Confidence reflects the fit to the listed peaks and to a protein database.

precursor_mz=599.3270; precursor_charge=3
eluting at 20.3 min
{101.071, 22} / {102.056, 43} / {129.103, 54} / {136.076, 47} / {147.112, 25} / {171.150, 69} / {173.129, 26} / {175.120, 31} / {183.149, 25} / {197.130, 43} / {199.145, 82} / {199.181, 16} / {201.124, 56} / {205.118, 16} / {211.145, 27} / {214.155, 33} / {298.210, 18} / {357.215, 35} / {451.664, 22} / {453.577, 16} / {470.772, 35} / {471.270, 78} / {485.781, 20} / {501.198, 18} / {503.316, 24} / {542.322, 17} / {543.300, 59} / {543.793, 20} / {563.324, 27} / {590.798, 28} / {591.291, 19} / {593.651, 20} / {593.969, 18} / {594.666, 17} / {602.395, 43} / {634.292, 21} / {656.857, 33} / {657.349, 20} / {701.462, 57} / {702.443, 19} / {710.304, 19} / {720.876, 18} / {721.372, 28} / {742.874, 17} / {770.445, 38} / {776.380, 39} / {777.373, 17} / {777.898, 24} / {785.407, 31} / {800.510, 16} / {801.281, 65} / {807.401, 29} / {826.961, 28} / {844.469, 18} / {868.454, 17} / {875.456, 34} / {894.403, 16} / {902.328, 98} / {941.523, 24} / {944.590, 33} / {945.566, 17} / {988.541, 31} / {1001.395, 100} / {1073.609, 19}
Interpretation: (pyro)-QIANNAGAEGSVVVEKVK
Estimated confidence: 0.90
Not ruled out: none in contention
Elemental formula: C77H130N22O27
Backbone bonds with an ion: 7 of 17
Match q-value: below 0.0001
Protein: Chaperonin GroEL (groEL, A0A1M6E6S5)
Protein positions: 452-469
Observed mass: 1794.959 Da
Order not fixed by the main ion series: Q1-A8, G10-S11, E15-V17
Fragment matches: 101.071 is imm. Q, 102.056 is imm. E, 129.103 is y1-H2O, 147.112 is y1, 197.130 is a2, 503.316 is y4, 593.651 is parent-NH3 3+, 602.395 is y5, 634.292 is b7-H2O, 701.462 is y6, 777.898 is y16-NH3 2+, 800.510 is y7, 944.590 is y9, 1073.609 is y10

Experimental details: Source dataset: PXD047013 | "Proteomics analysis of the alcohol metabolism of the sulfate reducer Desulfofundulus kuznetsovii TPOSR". The origin of the sample is Desulfofundulus sp. TPOSR. Sample conditions: strain: TPOSR (DSM 110707); genome: GCF_011393055.1; material: cells; treatment: lactate (20 mM) as electron donor; time: mid-exponential phase. Digestion: trypsin. Acquisition: HCD on Orbitrap Exploris 480.